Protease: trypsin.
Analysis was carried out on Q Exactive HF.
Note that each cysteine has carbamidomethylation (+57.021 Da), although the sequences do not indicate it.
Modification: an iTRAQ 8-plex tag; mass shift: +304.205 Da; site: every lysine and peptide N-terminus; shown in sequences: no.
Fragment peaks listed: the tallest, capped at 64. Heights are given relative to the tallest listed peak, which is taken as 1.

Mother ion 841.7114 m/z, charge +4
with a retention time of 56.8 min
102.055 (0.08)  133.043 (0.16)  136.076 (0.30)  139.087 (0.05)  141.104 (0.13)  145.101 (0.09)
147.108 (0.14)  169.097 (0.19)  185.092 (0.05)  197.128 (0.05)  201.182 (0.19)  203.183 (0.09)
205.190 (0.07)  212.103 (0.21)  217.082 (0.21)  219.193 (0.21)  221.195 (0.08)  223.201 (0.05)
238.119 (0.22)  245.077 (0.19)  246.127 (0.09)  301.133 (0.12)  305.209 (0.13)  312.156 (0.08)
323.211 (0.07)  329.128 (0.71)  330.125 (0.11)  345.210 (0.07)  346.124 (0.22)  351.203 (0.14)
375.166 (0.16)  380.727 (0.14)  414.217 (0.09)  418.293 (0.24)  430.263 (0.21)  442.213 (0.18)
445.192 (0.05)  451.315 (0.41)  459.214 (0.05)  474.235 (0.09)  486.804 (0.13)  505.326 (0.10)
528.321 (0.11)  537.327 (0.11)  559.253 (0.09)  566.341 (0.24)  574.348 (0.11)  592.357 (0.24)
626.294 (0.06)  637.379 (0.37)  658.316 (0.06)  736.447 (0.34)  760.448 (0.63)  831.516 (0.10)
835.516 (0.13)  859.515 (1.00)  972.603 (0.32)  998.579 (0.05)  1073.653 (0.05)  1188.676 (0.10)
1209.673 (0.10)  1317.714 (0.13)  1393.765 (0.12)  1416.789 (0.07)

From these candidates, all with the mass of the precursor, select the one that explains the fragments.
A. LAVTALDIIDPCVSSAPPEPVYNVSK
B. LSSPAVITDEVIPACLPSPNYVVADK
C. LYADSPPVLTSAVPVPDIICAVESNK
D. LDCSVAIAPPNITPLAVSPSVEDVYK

B (LSSPAVITDEVIPACLPSPNYVVADK).

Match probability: 99%
Explained peaks: Imm-E 102.055 | Imm-C(cam) 133.043 | Imm-Y 136.076 | int(PA) 169.097 | int(SP) 185.092 | int(PN) 212.103 | int(TD) 217.082 | int(DE) 245.077 | whole tag 305.209 | int(PAC) 329.128 | int(TDE) 346.124 | int(PNY) 375.166 | b1 418.293 | int(IPAC) 442.213 | int(TDEV) 445.192 | y1 451.315 | int(PNYV) 474.235 | b2 505.326 | int(PSPNY) 559.253 | y2 566.341 | b3-H2O 574.348 | b3 592.357 | int(PACLPS) 626.294 | y3 637.379 | int(PSPNYV) 658.316 | y4 736.447 | b5 760.448 | a6 831.516 | y5 835.516 | b6 859.515 | b7 972.603 | y6 998.579 | b8 1073.653 | b9 1188.676 | y8 1209.673 | b10 1317.714 | y10 1393.765 | b11 1416.789